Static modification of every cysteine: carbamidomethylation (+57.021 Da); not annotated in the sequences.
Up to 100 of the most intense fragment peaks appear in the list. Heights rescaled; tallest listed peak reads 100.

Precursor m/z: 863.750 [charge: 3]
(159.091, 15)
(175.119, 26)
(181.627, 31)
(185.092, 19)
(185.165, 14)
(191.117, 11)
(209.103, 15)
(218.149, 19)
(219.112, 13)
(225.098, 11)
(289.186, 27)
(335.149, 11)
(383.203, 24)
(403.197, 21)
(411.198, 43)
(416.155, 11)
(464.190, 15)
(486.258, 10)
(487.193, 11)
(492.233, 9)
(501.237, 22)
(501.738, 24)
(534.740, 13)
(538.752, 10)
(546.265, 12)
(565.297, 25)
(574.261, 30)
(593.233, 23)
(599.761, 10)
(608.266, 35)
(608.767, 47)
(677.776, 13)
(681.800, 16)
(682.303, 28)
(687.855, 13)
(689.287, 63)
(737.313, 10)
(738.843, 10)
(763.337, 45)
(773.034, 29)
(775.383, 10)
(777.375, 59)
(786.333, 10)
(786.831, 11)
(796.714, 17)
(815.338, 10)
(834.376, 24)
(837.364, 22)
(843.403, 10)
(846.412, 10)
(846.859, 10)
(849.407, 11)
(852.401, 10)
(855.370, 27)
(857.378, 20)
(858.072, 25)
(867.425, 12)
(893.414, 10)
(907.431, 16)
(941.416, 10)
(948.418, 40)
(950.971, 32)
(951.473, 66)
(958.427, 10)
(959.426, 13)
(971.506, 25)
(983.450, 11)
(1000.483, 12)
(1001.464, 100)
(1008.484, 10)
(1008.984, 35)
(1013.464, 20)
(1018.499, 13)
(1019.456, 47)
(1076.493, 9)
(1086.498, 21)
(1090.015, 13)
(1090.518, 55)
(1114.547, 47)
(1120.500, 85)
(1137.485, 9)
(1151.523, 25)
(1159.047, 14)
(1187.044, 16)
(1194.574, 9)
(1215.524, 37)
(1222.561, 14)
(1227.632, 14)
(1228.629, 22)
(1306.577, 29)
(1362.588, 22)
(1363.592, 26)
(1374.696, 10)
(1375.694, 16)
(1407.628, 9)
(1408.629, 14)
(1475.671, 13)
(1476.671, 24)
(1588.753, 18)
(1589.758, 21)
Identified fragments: {"y2": 218.15, "y3": 289.19, "y5": 565.30, "y7": 777.38, "y9": 1001.46, "y9 2+": 501.24, "y10": 1114.55, "y11": 1227.63, "y12": 1374.70, "y12 2+": 687.86, "y17 2+": 950.97, "y18 2+": 1008.48, "y19 2+": 1090.02, "b4": 411.20, "b5": 574.26, "b6": 689.29, "b7": 786.33, "b8": 857.38, "b9": 958.43, "b11": 1215.52, "b11 2+": 608.27, "b12": 1362.59, "b12 2+": 681.80, "b13": 1475.67, "b14": 1588.75, "y9-H2O": 983.45, "y9-H2O 2+": 492.23, "b2-H2O": 185.09, "b10-H2O 2+": 534.74, "a4": 383.20, "a5": 546.27, "precursor-NH3 3+": 858.07, "int(HYD)": 416.16, "int(AHYD)": 487.19, "y9 2+ isotope": 501.74, "b11 2+ isotope": 608.77, "y17 2+ isotope": 951.47, "b12 isotope": 1363.59, "y12 isotope": 1375.69, "b13 isotope": 1476.67, "b14 isotope": 1589.76}
What it could be:
1. TTAHYDPATQEFIIHSPDFEAAK (99%)
Formula: C117H169N29O38
Theoretical neutral mass: 2588.2183 Da
Backbone bonds with an ion: 14 of 22
From protein: Peroxisomal acyl-coenzyme A oxidase 3 (Acox3, A0A9J7EZI5)
Likely also present: AFTTWTANAGIEECR [z=2] - y1 175.12, b2 219.11, y2 335.15, y3 464.19, y4 593.23, y6 763.34, y7 834.38, b8 893.41, y8 948.42, y9 1019.46, y10 1120.50, y11 1306.58, y12 1407.63

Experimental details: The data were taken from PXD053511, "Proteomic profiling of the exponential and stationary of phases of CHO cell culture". In terms of species, the sample is from Cricetulus griseus. Sample details: strain: CHO-K1GS (non-antibody producing); material: cell pellet; medium: CD FortiCHO with 4 mM L-glutamine; treatment: cycloheximide before harvest; dose: 100 µg/ml for 5 min; time: 96 h (exponential phase). Enzymatic digestion was performed using trypsin. Fragmentation was carried out by HCD, with Orbitrap Eclipse as the instrument.